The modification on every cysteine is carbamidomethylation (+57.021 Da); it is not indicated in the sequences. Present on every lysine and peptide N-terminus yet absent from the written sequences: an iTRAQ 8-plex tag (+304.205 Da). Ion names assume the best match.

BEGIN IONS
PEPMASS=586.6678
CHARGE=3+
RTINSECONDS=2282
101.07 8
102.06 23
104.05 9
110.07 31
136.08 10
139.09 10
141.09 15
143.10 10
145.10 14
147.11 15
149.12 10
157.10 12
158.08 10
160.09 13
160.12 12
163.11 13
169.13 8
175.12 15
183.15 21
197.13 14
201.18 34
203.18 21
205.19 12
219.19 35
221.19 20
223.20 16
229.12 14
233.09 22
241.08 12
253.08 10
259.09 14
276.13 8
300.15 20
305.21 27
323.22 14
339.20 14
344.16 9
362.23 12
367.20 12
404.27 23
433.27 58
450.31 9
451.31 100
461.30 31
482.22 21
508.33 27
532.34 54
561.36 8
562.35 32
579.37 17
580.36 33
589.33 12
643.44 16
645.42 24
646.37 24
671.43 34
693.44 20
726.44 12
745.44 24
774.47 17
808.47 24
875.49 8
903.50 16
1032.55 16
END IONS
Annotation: 451.31 y1, 433.27 b1, 532.34 b2, 562.35 y2-NH3, 645.42 b3, 102.06 Imm-E, 579.37 y2, 774.47 b4, 1032.55 b6, 903.50 b5, 726.44 y3, 101.07 Imm-Q
Peptide call: QVIEEEFQK
Chance of being right: 99%
Chemical formula: C65[13C]14H128N18[15N]2O24
Theoretical neutral mass: 1756.9821 Da
Matched intensity: 30%
Bonds covered: 8 of 8
Protein's organism: Penaeus vannamei
Neutral mass: 1756.982 Da

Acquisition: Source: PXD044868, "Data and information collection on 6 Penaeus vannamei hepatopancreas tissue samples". Taxonomy: Penaeus vannamei. Conditions of this sample: material: hepatopancreas; treatment: white spot syndrome virus infection; time: 12 h post infection. Enzyme used for proteolysis: trypsin. The data come from Q Exactive HF.